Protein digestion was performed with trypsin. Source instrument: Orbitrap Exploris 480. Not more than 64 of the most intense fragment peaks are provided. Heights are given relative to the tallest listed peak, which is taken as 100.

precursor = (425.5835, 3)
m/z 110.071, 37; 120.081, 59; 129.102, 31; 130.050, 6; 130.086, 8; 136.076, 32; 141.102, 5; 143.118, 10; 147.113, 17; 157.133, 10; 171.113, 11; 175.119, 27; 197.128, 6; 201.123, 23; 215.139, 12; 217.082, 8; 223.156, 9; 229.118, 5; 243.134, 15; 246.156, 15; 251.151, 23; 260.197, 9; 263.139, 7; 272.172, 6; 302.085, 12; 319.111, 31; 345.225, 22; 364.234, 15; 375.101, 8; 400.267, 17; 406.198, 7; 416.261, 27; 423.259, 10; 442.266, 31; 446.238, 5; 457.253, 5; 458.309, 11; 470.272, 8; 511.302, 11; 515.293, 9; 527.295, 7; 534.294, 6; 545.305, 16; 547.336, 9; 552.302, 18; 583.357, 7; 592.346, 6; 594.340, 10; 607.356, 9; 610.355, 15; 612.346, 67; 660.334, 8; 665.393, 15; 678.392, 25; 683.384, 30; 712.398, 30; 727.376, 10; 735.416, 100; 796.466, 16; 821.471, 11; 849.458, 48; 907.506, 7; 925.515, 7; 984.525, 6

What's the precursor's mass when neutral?
(m/z − 1.00728) × 3 = 1273.729 Da.

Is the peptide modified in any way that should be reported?
Negative.

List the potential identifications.
KAIEPAIEYLK, 99%

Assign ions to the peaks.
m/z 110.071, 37 unassigned; 120.081, 59 unassigned; 129.102, 31 y1-H2O; 130.050, 6 unassigned; 130.086, 8 y1-NH3; 136.076, 32 imm(Y); 141.102, 5 unassigned; 143.118, 10 unassigned; 147.113, 17 y1; 157.133, 10 unassigned; 171.113, 11 unassigned; 175.119, 27 unassigned; 197.128, 6 unassigned; 201.123, 23 unassigned; 215.139, 12 unassigned; 217.082, 8 unassigned; 223.156, 9 unassigned; 229.118, 5 unassigned; 243.134, 15 unassigned; 246.156, 15 unassigned; 251.151, 23 unassigned; 260.197, 9 y2; 263.139, 7 unassigned; 272.172, 6 unassigned; 302.085, 12 unassigned; 319.111, 31 unassigned; 345.225, 22 unassigned; 364.234, 15 unassigned; 375.101, 8 unassigned; 400.267, 17 unassigned; 406.198, 7 unassigned; 416.261, 27 unassigned; 423.259, 10 y3; 442.266, 31 b4; 446.238, 5 unassigned; 457.253, 5 unassigned; 458.309, 11 unassigned; 470.272, 8 unassigned; 511.302, 11 unassigned; 515.293, 9 unassigned; 527.295, 7 unassigned; 534.294, 6 y4-H2O; 545.305, 16 unassigned; 547.336, 9 unassigned; 552.302, 18 y4; 583.357, 7 unassigned; 592.346, 6 b6-H2O; 594.340, 10 unassigned; 607.356, 9 unassigned; 610.355, 15 b6; 612.346, 67 unassigned; 660.334, 8 unassigned; 665.393, 15 unassigned; 678.392, 25 unassigned; 683.384, 30 unassigned; 712.398, 30 unassigned; 727.376, 10 unassigned; 735.416, 100 unassigned; 796.466, 16 unassigned; 821.471, 11 unassigned; 849.458, 48 unassigned; 907.506, 7 unassigned; 925.515, 7 unassigned; 984.525, 6 unassigned

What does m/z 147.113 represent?
That's y1 at m/z 147.113, in other words the last residue (K), charge 1+.

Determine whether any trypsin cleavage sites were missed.
Total missed: 1 (after K1).